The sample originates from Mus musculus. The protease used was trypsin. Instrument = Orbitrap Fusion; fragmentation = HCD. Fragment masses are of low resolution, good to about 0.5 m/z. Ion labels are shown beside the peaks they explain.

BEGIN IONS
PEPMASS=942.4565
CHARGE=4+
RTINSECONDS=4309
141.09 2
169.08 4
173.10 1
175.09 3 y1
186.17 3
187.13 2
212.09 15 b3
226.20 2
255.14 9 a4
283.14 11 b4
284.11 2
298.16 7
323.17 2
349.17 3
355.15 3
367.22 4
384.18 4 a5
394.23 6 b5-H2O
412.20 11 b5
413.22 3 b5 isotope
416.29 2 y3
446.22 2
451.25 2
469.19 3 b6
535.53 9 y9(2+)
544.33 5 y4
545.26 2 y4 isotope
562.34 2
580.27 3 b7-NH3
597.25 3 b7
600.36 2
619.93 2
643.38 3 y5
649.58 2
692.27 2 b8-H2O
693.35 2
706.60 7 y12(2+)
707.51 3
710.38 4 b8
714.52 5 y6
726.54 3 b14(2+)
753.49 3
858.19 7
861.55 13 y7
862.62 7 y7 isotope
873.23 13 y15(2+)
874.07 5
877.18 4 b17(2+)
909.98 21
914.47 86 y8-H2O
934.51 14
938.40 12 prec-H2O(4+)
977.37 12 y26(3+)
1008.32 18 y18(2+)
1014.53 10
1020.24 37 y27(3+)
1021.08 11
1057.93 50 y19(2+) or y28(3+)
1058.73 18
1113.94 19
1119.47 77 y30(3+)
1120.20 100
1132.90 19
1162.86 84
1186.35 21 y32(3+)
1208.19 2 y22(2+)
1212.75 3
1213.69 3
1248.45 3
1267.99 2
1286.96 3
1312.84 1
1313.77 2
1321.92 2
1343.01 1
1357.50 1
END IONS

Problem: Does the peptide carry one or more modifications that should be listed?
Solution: No, nothing to report.

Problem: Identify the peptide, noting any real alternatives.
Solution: GGPAEGQLQENDRVAMVNGVSMDNVEHAFAVQQLR (firm, 99%)

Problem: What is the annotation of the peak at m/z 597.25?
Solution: The annotation at m/z 597.25 is b7, which stands for the first 7 residues (GGPAEGQ), charge 1+.

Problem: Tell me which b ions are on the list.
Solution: b3, b4, b5, b6, b7, b8, b14 and b17.

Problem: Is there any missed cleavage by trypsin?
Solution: 1, namely after R13.

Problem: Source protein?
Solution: Tight junction protein 1 (Tjp1, P39447), residues 62 to 96.